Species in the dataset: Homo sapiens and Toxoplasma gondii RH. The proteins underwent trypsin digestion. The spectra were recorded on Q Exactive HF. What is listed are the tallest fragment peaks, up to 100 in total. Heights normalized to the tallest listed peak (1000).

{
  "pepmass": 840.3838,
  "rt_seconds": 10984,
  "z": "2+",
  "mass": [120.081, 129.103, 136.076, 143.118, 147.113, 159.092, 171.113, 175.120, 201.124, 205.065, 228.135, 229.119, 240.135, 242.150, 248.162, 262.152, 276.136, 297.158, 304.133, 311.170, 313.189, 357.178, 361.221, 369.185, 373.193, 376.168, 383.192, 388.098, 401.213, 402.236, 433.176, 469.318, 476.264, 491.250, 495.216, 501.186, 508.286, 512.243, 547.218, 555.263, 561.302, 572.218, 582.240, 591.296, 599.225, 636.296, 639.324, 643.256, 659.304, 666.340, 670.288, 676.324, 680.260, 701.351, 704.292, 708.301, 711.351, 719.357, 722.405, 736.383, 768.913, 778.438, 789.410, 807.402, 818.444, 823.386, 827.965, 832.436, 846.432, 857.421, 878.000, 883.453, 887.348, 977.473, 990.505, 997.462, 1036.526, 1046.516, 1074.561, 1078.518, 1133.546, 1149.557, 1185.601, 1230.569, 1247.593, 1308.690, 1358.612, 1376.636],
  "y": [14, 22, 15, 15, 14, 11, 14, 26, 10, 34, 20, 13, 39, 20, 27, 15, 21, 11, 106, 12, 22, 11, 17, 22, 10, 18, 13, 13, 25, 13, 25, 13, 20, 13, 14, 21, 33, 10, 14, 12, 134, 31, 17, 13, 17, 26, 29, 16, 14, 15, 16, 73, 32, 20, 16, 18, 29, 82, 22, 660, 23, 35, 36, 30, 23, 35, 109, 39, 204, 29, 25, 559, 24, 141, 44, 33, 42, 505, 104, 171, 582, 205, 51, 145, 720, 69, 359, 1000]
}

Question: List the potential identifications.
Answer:
* M[Oxidation]GVENSYFPMFVSR (99%)

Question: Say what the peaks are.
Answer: 175.12 [y1], 262.15 [y2], 361.22 [y3], 508.29 [y4], 639.32 [y5], 736.38 [y6], 883.45 [y7], 1046.52 [y8], 1133.55 [y9], 1247.59 [y10], 1376.64 [y11], 205.07 [b2], 304.13 [b3], 433.18 [b4], 547.22 [b5], 719.36 [y6-NH3], 1230.57 [y10-NH3], 1358.61 [y11-H2O], 240.14 [b3-CH4SO], 276.14 [a3], 201.12 [int(VE-CO)], 229.12 [int(VE)], 376.17 [int(FPM)], 120.08 [F immonium], 136.08 [Y immonium]

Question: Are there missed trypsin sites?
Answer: No, none.

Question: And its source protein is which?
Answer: proline--tRNA ligase (TGVEG_219850, A0A125YZ49, Toxoplasma gondii), residues 389 to 402; number of other genes with the same peptide: 1.